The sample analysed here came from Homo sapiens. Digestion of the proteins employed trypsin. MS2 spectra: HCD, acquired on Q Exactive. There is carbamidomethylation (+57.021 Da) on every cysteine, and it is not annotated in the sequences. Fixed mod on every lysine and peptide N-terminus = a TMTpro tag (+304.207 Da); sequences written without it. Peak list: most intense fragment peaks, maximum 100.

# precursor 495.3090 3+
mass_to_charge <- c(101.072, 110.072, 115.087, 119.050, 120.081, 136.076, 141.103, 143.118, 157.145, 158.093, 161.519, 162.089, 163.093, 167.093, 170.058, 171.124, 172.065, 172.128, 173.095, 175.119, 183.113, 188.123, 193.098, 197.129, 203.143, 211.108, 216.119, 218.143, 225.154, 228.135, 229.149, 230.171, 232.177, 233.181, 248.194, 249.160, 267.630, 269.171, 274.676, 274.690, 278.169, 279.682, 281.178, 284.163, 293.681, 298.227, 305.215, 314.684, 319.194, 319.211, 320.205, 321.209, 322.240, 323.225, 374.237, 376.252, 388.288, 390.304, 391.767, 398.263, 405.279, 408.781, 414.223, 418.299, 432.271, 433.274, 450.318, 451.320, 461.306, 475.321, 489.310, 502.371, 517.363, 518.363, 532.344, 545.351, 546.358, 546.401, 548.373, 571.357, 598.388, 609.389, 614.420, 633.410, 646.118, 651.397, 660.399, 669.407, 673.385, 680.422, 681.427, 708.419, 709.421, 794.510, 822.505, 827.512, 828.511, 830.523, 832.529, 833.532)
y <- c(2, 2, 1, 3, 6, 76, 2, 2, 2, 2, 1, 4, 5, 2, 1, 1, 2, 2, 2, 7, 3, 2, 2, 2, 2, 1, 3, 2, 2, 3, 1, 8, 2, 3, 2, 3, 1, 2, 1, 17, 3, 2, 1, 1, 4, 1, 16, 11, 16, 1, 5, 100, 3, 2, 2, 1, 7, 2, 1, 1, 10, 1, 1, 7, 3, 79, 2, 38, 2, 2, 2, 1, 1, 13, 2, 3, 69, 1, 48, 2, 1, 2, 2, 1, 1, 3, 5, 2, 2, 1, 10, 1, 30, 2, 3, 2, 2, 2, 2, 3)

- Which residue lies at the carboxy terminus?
  K (lysine).

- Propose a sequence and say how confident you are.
  - QLYLNPK, 0.95

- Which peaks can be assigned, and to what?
  101.072: Imm-Q, 136.076: Imm-Y, 228.135: internal LN, 274.690: y2++, 305.215: intact tag, 405.279: a1, 433.274: b1, 451.320: y1, 489.310: p-H2O+++, 518.363: a2, 546.358: b2, 548.373: y2, 681.427: a3, 709.421: b3, 794.510: a4, 822.505: b4